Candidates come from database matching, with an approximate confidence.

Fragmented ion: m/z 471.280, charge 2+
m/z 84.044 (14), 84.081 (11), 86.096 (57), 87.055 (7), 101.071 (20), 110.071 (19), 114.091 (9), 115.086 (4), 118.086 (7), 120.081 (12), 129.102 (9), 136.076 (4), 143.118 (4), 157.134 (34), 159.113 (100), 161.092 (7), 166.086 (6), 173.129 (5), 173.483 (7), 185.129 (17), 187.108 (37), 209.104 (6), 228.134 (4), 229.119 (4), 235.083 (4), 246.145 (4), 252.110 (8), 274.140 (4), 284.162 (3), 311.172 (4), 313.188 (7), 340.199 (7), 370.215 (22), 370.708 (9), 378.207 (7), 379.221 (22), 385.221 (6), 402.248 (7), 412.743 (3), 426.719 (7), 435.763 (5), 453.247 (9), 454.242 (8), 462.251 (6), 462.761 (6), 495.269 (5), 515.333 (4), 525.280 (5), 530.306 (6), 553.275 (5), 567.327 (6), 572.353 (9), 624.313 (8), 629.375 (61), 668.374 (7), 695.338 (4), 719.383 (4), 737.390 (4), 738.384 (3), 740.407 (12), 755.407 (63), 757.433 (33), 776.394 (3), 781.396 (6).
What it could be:
1. ALQGGLRQV (firm, 99%)
Formula: C40H72N14O12
Matched intensity: 42%
Protein match: Histone-lysine N-methyltransferase 2B (KMT2B, Q9UMN6)
Protein positions: 1408-1416
Residues the ladder does not order: none
Peak labels:
Imm-Q-NH3: 84.044
Imm-L/I: 86.096
Imm-Q: 101.071
y1: 118.086
a2: 157.134
b2: 185.129
y2-H2O: 228.134
y2-NH3: 229.119
y2: 246.145
b3: 313.188
b7-NH3^2: 340.199
y7-NH3^2: 370.708
y7^2: 379.221
y3-NH3: 385.221
y3: 402.248
b8^2: 412.743
y8^2: 435.763
y4: 515.333
y5: 572.353
y6: 629.375
y7-NH3: 740.407
y7: 757.433

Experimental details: The sample material stems from Homo sapiens. Recorded for this sample: run type: fraction series; strain: SK-N-MC expressing HLA-A*02:01; material: cells; health: Ewing sarcoma; treatment: interferon gamma; dose: 100 IU/mL; time: 24 h; extract: HLA class I peptides (bb7.2 immunoprecipitation); fraction: 4. The peptides went into the measurement without being digested by a protease. Instrument used: Orbitrap Fusion. Fragmentation used: HCD.